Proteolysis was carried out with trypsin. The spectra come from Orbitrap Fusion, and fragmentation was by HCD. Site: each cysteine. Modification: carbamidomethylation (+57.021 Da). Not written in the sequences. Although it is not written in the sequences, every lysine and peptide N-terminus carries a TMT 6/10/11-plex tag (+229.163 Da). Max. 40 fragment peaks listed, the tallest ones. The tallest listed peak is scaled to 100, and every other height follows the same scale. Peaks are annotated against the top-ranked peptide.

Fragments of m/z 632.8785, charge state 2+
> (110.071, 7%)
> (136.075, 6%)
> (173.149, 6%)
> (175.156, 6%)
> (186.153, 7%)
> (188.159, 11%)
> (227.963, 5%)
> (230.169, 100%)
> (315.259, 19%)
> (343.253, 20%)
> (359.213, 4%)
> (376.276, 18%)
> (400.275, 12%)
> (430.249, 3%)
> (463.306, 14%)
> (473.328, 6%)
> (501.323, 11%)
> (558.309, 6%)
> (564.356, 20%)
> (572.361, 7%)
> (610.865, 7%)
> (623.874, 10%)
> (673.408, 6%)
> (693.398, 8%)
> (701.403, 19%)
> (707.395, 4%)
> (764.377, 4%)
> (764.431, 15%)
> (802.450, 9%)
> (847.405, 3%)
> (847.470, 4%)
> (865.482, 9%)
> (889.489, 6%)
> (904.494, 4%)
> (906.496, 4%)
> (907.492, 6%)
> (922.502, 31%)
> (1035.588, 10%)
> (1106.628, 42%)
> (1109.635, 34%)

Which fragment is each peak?
230.169 = cleaved tag, 315.259 = a1, 343.253 = b1, 376.276 = y1, 400.275 = b2, 463.306 = y2, 473.328 = a3, 501.323 = b3, 564.356 = y3, 572.361 = b4, 623.874 = p-H2O 2+, 673.408 = a5, 693.398 = y4, 701.403 = b5, 764.431 = y5, 802.450 = b6, 847.470 = y6-H2O, 865.482 = y6, 889.489 = b7, 904.494 = y7-H2O, 922.502 = y7

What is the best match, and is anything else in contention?
LGTAETSK (confidence 99%)

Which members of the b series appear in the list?
b1, b2, b3, b4, b5, b6 and b7.